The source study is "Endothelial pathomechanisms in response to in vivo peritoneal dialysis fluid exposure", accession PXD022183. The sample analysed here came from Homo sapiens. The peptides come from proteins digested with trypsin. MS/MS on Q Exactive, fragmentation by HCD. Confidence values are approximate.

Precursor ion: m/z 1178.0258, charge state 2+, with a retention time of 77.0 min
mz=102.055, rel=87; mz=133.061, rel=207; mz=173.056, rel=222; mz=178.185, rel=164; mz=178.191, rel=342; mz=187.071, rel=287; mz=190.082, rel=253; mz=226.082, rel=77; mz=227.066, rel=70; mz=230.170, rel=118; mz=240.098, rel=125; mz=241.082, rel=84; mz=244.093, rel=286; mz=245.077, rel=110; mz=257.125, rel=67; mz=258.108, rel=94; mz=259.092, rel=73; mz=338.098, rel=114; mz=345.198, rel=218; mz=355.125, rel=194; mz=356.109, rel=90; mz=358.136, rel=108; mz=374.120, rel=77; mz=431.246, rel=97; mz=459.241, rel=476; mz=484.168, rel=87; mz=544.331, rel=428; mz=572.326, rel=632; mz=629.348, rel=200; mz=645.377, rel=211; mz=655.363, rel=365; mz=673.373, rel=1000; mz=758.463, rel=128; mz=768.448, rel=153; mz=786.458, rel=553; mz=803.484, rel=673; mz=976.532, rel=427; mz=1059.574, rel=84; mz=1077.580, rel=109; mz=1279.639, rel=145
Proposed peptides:
#1 [TMT6plex]-DNLTLW[Trp->Kynurenin]TSDQQDEEAGEGN - 90%
PTMs: a TMT 6/10/11-plex tag on the N-terminus and oxidation to kynurenine on W6 | Source protein: 14-3-3 protein eta (YWHAH, Q04917) | Protein positions: 228-246 | Taxon: Homo sapiens | Observed mass: 2354.037 Da | Order taken from the database: S8-D9, Q10-E17
Peak identities: 102.055 [immonium E], 133.061 [y1], 173.056 [y2-NH3], 187.071 [int(GE)], 190.082 [y2], 227.066 [int(DE-H2O)], 230.170 [whole tag], 240.098 [int(EAG-H2O)], 241.082 [int(EE-H2O)], 244.093 [int(DQ)], 245.077 [int(DE)], 257.125 [int(QQ)], 258.108 [int(EAG)], 259.092 [int(EE)], 345.198 [b1], 356.109 [int(DEE-H2O)], 358.136 [y4-H2O], 374.120 [int(DEE)], 431.246 [a2], 459.241 [b2], 544.331 [a3], 572.326 [b3], 645.377 [a4], 655.363 [b4-H2O], 673.373 [b4], 758.463 [a5], 768.448 [b5-H2O], 786.458 [b5], 976.532 [b6], 1059.574 [b7-H2O], 1077.580 [b7], 1279.639 [b9]